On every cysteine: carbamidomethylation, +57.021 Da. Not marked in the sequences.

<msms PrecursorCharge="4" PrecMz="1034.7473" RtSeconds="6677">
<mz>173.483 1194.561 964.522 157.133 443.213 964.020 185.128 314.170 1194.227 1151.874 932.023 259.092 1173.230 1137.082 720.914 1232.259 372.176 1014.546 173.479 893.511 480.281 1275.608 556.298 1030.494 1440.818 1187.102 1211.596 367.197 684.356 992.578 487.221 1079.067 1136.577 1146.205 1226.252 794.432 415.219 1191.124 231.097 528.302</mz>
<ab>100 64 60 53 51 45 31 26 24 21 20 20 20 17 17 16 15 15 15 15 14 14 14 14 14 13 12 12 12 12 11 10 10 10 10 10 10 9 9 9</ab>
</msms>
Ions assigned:
ion	m/z
y3 +GYK	367.20
y4 +L	480.28
y8	893.51
y9 +V	992.58
y13	1440.82
y13(2+)	720.91
y14(2+) +M(+15.99)	794.43
y17(2+) +PEL	964.02
y18(2+) +T	1014.55
y19(2+) +E	1079.07
y20(2+) +D	1136.58
y21(2+) +T	1187.10
y33(3+)	1194.23
b2 +AL	185.13
b3 +E	314.17
b4 +E	443.21
b5 +I	556.30
b7 +GA	684.36
y17-64(2+)	932.02
a2	157.13
a4	415.22
a5	528.30
precursor-17(4+)	1030.49
int ET	231.10
int EE	259.09
int LEE	372.18
int PELM(+15.99)	487.22
y17(2+) 13C	964.52
y20(2+) 13C	1137.08
y33(3+) 13C	1194.56
Interpretation: ALEEIGAGDQGHM(+15.99)FGYATDETPELM(+15.99)PLTHVLATQLGYK (confidence 90%)
Formula: C182H279N45O61S2 | Calculated mass: 4134.9554 Da | Mass error: +1.1 ppm | Backbone bonds with an ion: 16 of 37 | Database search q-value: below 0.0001 | Protein match: S-adenosylmethionine synthase (METM, A8HYU5) | Location: 117-154 | Taxon: Chlamydomonas reinhardtii | Order not shown by the fragments: A1-L2, G6-A7, G8-A17, P22-L24, P26-H29, L31-Q34, G36-K38

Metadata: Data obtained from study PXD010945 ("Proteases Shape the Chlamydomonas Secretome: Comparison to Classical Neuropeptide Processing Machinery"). In terms of species, the sample is from Chlamydomonas reinhardtii. Conditions of this sample: material: soluble secretome of mating gametes; extract: SDS-PAGE gel slice, tryptic digest. Enzymatic digestion was performed using trypsin. Spectra were recorded on Orbitrap Fusion using HCD fragmentation.